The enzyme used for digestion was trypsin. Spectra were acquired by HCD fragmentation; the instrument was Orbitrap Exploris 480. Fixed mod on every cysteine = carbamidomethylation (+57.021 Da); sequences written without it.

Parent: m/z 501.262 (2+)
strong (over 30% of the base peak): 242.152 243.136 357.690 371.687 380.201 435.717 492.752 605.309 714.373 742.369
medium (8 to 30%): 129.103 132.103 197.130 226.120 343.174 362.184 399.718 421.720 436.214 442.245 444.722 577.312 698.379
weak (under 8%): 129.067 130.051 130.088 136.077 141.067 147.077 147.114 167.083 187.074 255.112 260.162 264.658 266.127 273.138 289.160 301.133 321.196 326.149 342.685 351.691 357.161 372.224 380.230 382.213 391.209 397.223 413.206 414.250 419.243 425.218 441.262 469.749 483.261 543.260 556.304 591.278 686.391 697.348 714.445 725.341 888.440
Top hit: ADRVYHQL
Probability: 0.99
Other possibilities: none found
PTMs: none
Formula: C44H68N14O13
Theoretical neutral mass: 1000.5090 Da
Bond coverage: 6 of 7
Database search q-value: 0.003
Observed mass: 1000.509 Da
Specificity: one end was not made by the enzyme
Residues whose order the peaks leave open: A1-D2
Fragment ions: 132.103 -> y1, 136.077 -> imm. Y, 187.074 -> b2, 242.152 -> y2-H2O, 243.136 -> y2-NH3, 260.162 -> y2, 266.127 -> HQ internal, 273.138 -> YH-CO internal, 301.133 -> YH internal, 326.149 -> b3-NH3, 343.174 -> b3, 371.687 -> b6²⁺, 397.223 -> y3, 399.718 -> y6-NH3²⁺, 414.250 -> a4, 419.243 -> RVY internal, 425.218 -> b4-NH3, 435.717 -> b7²⁺, 442.245 -> b4, 492.752 -> parent-NH3²⁺, 543.260 -> y4-NH3, 556.304 -> RVYH internal, 577.312 -> a5, 605.309 -> b5, 714.373 -> a6, 725.341 -> b6-NH3, 742.369 -> b6